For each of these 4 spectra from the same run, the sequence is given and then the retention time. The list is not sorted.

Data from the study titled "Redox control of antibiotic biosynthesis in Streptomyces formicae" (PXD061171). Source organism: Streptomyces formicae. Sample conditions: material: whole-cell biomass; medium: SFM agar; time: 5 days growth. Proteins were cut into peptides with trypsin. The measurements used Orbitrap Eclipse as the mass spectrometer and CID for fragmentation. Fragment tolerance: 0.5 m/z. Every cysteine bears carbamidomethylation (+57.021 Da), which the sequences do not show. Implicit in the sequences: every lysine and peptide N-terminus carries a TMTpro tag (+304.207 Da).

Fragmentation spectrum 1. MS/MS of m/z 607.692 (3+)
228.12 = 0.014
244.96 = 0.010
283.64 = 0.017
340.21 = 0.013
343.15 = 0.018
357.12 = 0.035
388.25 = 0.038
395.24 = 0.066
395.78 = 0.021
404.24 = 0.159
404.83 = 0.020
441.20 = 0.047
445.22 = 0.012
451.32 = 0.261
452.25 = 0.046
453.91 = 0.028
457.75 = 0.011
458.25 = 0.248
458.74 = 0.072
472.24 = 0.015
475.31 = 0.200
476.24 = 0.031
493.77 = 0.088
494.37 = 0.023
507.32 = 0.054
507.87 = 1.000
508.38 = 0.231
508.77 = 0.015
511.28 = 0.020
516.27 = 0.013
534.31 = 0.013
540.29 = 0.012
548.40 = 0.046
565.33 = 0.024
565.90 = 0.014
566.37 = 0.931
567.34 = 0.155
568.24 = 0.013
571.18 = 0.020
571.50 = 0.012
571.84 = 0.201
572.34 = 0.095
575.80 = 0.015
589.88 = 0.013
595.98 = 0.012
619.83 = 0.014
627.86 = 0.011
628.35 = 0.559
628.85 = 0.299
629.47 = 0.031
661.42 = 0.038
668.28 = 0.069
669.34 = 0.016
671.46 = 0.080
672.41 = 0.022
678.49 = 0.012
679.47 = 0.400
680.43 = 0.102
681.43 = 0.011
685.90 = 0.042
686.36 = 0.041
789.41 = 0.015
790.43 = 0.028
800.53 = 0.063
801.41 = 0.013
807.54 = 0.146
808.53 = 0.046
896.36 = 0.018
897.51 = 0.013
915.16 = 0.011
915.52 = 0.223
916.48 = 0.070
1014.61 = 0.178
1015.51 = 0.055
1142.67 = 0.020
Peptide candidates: {"GIPVEDVQLDK": 0.99}
Labelled peaks: 451.32 [y1]; 566.37 [y2]; 679.47 [y3]; 807.54 [y4]; 404.24 [y4^2+]; 453.91 [y5^2+]; 475.31 [b2]; 671.46 [b4]; 800.53 [b5]; 915.52 [b6]; 458.25 [b6^2+]; 1014.61 [b7]; 507.87 [b7^2+]; 1142.67 [b8]; 571.84 [b8^2+]; 628.35 [b9^2+]; 685.90 [b10^2+]; 548.40 [y2-H2O]; 661.42 [y3-H2O]; 790.43 [y4-NH3]; 452.25 [y1 isotope]; 476.24 [b2 isotope]; 567.34 [y2 isotope]; 672.41 [b4 isotope]; 680.43 [y3 isotope]; 801.41 [b5 isotope]; 808.53 [y4 isotope]; 916.48 [b6 isotope]; 1015.51 [b7 isotope]
RT: 74.3 min

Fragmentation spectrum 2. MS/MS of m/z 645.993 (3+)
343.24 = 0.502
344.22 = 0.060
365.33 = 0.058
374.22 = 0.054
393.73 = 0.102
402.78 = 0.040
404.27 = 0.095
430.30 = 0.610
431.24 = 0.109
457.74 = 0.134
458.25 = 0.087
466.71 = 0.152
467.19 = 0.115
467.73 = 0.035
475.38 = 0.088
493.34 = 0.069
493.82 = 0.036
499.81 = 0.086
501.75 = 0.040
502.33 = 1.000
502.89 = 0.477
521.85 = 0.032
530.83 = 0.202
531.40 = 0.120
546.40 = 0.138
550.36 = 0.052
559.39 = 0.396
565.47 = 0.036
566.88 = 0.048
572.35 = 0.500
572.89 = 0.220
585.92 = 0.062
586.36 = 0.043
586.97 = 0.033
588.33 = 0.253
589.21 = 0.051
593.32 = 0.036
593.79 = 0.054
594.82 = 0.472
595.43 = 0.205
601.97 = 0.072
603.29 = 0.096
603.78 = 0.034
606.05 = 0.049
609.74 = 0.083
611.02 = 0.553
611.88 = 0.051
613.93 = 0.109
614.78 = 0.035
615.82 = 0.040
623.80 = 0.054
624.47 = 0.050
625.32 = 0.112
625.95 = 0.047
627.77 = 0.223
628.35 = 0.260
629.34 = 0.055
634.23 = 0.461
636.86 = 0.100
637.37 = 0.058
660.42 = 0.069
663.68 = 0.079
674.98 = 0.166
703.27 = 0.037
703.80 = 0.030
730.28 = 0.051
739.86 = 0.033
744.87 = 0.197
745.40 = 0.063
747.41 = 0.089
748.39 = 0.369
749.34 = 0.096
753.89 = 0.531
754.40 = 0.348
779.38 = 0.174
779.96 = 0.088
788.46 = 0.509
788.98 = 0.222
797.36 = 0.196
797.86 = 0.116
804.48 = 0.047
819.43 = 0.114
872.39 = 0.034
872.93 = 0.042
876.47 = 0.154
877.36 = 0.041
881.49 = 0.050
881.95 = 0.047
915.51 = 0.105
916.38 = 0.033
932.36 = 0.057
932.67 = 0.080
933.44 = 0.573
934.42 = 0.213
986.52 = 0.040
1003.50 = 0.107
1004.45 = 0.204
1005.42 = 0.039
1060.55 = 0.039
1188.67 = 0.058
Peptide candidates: {"VAAGGSGQAGGACGTSPAR": 0.99}
Labelled peaks: 343.24 [y3]; 430.30 [y4]; 531.40 [y5]; 588.33 [y6]; 748.39 [y7]; 819.43 [y8]; 876.47 [y9]; 933.44 [y10]; 467.19 [y10^2+]; 1004.45 [y11]; 502.89 [y11^2+]; 566.88 [y12^2+]; 595.43 [y13^2+]; 404.27 [b1]; 475.38 [b2]; 546.40 [b3]; 603.29 [b4]; 660.42 [b5]; 747.41 [b6]; 804.48 [b7]; 932.67 [b8]; 1003.50 [b9]; 502.33 [b9^2+]; 1060.55 [b10]; 530.83 [b10^2+]; 559.39 [b11^2+]; 1188.67 [b12]; 594.82 [b12^2+]; 674.98 [b13^2+]; 753.89 [b15^2+]; 797.36 [b16^2+]; 881.49 [b18^2+]; 915.51 [b8-NH3]; 744.87 [b15-H2O^2+]; 788.46 [b16-H2O^2+]; 431.24 [y4 isotope]; 589.21 [y6 isotope]; 749.34 [y7 isotope]; 877.36 [y9 isotope]; 934.42 [y10 isotope]; 1005.42 [y11 isotope]
RT: 37.7 min

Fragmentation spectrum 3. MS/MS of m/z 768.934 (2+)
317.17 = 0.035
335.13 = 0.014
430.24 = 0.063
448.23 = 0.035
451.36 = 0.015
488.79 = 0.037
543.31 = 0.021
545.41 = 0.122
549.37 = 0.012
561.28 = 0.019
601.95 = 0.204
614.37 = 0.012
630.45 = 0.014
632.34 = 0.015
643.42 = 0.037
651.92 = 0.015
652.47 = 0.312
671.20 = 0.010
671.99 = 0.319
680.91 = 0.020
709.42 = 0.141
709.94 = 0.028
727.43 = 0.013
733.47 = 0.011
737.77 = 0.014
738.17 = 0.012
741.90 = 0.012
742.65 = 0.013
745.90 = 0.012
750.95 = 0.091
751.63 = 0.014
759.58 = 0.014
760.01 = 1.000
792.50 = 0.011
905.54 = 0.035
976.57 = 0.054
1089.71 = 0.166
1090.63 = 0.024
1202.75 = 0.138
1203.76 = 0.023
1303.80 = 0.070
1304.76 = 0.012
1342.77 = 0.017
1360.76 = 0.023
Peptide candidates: {"AMLGDIAILTGGT": 0.99}
Labelled peaks: 335.13 [y4]; 448.23 [y5]; 905.54 [b6]; 976.57 [b7]; 1089.71 [b8]; 1202.75 [b9]; 1303.80 [b10]; 1360.76 [b11]; 317.17 [y4-H2O]; 430.24 [y5-H2O]; 543.31 [y6-H2O]; 1342.77 [b11-H2O]; 760.01 [p-H2O^2+]; 1090.63 [b8 isotope]; 1203.76 [b9 isotope]; 1304.76 [b10 isotope]
RT: 102.2 min

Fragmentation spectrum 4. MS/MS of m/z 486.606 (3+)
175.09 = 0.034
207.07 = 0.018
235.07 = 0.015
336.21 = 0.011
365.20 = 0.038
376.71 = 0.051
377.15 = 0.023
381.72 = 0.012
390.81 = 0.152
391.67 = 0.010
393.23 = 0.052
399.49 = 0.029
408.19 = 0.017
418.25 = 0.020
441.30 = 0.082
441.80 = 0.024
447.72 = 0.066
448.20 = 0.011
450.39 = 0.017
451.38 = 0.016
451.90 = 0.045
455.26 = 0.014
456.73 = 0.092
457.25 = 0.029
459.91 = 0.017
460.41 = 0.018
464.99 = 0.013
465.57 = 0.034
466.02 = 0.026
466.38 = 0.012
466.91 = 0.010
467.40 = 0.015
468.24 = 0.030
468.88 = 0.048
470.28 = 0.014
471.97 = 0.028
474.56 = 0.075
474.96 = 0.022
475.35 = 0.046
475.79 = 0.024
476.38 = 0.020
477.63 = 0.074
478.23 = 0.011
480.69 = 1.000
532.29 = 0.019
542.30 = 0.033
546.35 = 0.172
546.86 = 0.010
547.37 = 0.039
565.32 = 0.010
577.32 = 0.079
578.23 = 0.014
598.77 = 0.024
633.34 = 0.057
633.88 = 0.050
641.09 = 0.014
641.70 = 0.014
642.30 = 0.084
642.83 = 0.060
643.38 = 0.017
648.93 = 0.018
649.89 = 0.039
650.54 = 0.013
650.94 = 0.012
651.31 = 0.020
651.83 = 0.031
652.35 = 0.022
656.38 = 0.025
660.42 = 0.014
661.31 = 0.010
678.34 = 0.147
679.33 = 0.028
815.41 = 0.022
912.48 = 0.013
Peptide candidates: {"AVAPHTSISDR": 0.99}
Labelled peaks: 175.09 [y1]; 377.15 [y3]; 577.32 [y5]; 678.34 [y6]; 815.41 [y7]; 456.73 [y8^2+]; 546.35 [b3]; 390.81 [b5^2+]; 441.30 [b6^2+]; 642.30 [b10^2+]; 480.69 [p-H2O^3+]; 578.23 [y5 isotope]; 679.33 [y6 isotope]
RT: 41.2 min